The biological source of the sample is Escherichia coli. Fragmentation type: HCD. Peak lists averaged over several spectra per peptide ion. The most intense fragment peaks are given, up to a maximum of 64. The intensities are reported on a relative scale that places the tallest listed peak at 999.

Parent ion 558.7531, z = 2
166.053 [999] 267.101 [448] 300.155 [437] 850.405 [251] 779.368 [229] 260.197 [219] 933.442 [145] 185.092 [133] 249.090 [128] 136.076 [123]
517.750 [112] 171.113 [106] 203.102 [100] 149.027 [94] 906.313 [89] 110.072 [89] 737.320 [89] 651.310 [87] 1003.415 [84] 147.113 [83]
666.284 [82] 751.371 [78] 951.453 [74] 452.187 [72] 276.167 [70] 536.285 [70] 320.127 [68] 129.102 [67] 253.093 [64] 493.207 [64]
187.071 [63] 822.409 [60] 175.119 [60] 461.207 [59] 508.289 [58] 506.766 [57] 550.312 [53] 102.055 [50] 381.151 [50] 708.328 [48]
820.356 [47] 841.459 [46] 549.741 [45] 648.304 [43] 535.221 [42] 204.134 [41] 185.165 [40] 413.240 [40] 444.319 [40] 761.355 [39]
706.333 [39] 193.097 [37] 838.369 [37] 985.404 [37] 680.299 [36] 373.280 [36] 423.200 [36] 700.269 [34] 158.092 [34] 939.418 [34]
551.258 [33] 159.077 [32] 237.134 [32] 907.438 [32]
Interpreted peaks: y1 = 166.053, y2 = 267.101, y10 = 1003.415, b2 = 171.113, b3 = 300.155, b5 = 536.285, b6 = 651.310, b7 = 708.328, b8 = 779.368, b9 = 850.405, b10 = 951.453, y2-CH4SO = 203.102, y2-H2O = 249.090, y3-H2O = 320.127, y7-H2O = 700.269, y10-CH4SO = 939.418, y10-H2O = 985.404, y10-H2O(2+) = 493.207, b8-H2O = 761.355, b10-H2O = 933.442, a5 = 508.289, a8 = 751.371, a9 = 822.409, internal GE-CO = 159.077, internal GE = 187.071, internal VH = 237.134, internal HD = 253.093, internal HDGA = 381.151, internal GEVH = 423.200, imm E = 102.055, imm H = 110.072
Peptide call: IGEVHDGAATM[+15.9949]
Chance of being right: 0.99
Modified residues: oxidation on M11 | Calculated mass: 1115.4917 Da | Share of listed intensity explained: 66% | From protein: Elongation factor G (fusA, P0A6M8) | Residues whose order the peaks leave open: V4-H5